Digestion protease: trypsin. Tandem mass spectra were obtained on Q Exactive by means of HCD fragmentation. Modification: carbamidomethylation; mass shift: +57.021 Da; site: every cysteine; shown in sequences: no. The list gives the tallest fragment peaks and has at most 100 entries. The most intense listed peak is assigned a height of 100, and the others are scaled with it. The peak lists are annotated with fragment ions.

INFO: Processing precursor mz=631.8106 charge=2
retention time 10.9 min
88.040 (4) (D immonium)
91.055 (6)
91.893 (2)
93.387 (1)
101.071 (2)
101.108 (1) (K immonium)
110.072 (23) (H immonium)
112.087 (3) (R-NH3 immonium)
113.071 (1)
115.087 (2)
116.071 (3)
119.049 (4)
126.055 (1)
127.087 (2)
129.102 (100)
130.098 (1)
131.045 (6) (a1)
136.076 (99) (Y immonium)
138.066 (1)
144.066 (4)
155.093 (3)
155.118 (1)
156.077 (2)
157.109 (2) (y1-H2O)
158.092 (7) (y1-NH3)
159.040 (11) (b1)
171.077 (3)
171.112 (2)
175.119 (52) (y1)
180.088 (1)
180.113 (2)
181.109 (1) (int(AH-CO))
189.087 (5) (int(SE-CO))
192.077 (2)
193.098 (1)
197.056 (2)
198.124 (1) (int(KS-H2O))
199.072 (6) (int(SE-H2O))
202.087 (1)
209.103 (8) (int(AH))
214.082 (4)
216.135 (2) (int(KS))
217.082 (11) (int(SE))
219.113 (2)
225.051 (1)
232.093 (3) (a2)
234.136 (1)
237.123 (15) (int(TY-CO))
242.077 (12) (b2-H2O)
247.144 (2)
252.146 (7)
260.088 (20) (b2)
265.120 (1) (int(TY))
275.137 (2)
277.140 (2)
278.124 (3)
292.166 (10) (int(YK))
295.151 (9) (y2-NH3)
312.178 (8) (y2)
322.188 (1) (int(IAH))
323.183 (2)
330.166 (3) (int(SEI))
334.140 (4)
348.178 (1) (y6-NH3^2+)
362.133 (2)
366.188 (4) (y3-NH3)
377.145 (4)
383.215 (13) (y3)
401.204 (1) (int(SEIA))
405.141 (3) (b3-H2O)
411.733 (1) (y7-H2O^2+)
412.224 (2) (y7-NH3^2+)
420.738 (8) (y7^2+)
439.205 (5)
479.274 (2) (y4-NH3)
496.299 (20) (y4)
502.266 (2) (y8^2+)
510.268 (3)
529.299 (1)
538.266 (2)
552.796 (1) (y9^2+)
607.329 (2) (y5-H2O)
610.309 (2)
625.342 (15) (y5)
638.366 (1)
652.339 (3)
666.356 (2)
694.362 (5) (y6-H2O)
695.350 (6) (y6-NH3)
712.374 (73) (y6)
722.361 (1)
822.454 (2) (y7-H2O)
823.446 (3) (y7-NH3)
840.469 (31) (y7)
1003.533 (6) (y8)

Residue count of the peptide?
Residues: 10.

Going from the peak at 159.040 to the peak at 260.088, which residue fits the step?
Gap of 101.048 observed, consistent with residue mass 101.048 for threonine (T).

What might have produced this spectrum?
[+43.0058]-DTYKSEIAHR
Chance of being right: 0.90
Lower-ranked matches: none

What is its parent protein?
Albumin (ALB, A0A6I9IHM8), residues 25 to 34.

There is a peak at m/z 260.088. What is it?
m/z 260.088 represents b2, namely the first 2 residues (DT), charge 1+.

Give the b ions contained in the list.
b1 and b2.

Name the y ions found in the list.
y1, y2, y3, y4, y5, y6, y7, y8 and y9.